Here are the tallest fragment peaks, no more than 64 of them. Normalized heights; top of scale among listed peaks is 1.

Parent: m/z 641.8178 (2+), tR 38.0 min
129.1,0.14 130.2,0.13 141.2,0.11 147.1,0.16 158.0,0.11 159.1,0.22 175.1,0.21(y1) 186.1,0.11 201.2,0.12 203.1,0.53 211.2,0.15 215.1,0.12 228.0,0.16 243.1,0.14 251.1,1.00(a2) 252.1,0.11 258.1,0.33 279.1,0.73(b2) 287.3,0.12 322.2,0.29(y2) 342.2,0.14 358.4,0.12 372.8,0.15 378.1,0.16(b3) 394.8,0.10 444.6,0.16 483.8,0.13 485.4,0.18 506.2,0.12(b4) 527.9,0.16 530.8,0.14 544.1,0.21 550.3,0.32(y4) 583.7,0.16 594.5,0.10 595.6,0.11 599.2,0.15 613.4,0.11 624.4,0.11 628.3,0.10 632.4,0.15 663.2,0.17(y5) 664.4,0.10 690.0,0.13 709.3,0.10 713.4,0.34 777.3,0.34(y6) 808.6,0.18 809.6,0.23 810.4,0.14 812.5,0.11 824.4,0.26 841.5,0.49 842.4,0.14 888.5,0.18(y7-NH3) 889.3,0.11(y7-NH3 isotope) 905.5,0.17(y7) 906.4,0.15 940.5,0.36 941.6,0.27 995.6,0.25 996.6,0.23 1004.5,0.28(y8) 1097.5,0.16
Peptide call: FMVQNIIDM(ox)R
Match probability: 0.99
Mods: oxidation on M9
Formula: C55H91N15O16S2
Precursor mass error: +0.1 ppm
Bond coverage: 7 of 9
Residues whose order the peaks leave open: F1-M2, I7-D8

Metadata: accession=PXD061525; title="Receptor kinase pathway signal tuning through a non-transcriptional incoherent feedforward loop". Sample: Arabidopsis thaliana. Protease used: trypsin. The peptides were measured on Orbitrap Fusion. Low-resolution MS/MS; allow 0.5 m/z on fragment masses.